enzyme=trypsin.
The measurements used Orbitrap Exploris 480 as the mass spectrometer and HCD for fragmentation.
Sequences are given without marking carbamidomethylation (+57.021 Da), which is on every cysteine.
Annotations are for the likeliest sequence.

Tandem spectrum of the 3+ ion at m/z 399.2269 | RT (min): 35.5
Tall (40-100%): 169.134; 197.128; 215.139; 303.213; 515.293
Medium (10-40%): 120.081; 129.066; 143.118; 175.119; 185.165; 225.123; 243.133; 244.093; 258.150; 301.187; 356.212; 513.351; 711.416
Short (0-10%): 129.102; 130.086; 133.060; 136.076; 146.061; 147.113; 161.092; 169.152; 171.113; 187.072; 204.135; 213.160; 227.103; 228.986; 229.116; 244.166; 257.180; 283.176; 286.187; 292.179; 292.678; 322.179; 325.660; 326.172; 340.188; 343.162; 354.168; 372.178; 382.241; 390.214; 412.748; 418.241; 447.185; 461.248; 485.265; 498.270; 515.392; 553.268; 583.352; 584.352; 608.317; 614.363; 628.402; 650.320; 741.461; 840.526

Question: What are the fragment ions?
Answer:
175.119,y1 +R
303.213,y2 +K
418.241,y3 +D
515.293,y4 +P
258.150,y4++
614.363,y5 +V
711.416,y6 +P
356.212,y6++
243.133,b2 +EI
372.178,b3 +E
485.265,b4 +I
286.187,y2-NH3
498.270,y4-NH3
225.123,b2-H2O
354.168,b3-H2O
215.139,a2
169.134,PV-CO internal
197.128,PV internal
340.188,EIP internal

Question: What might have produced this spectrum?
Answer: EIEIPVPDKR
Estimated probability: 99%